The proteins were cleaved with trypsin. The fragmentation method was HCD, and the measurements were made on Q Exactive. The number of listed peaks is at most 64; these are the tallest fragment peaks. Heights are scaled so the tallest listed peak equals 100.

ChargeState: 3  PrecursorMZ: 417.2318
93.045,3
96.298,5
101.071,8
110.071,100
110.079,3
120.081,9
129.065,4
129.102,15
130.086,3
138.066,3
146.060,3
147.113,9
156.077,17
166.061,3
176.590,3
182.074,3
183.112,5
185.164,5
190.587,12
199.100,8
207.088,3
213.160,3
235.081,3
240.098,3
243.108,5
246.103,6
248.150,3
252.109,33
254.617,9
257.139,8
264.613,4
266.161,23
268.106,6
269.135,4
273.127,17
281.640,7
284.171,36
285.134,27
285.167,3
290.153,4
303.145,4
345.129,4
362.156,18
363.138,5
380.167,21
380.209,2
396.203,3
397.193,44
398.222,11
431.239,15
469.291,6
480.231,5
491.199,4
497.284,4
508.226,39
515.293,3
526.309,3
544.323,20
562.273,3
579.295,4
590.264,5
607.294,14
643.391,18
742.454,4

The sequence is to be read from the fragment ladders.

Since the precursor at m/z 417.2318 has charge 3+, its neutral mass is 1248.674 Da.

y fragments, read from the C-terminus, starting with one water and one proton (19.018):
y1 147.113: +128.095 = K
y2 284.171: +137.058 = H
y3 431.239: +147.068 = F
y4 544.323: +113.084 = L/I
y5 643.391: +99.068 = V
y6 742.454: +99.063 = V
Last y ion to whole peptide (MH+): 507.23 = a gap, left open

In the b series, reading runs from the N-terminus and begins at a proton (1.007):
b2 252.109: +251.102 = a gap that could be H + N
b3 380.167: +128.058 = Q
b4 508.226: +128.059 = Q
b5 607.294: +99.068 = V

From these steps alone: (251.102 Da)QQVVLFHK. Leu and Ile weigh the same, so both are written L.

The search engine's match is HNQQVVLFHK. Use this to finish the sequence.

HN accounts for the 251.102 gap (calc. 251.102).
Total: 1248.673 Da calculated, 1248.674 Da from the precursor.

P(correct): 99%
Assignments: Imm-H 110.07; b4 508.23; y2 284.17; b2 252.11; int FH 285.13; y2-18 266.16; b3 380.17; y4 544.32; b3-18 362.16; y5 643.39; y3 431.24; y1-18 129.10; b5 607.29; b3^2 190.59; y1 147.11; b4^2 254.62; Imm-F 120.08; Imm-Q 101.07; int FH-28 257.14; b4-17^2 246.10; a4 480.23; int NQ 243.11; int VL-28 185.16; b3-17 363.14; b5-17 590.26; int VLFH 497.28; a5 579.30; b4-17 491.20; y6 742.45; int VL 213.16; y1-17 130.09; y4-18 526.31; b2-17 235.08; b3-17^2 182.07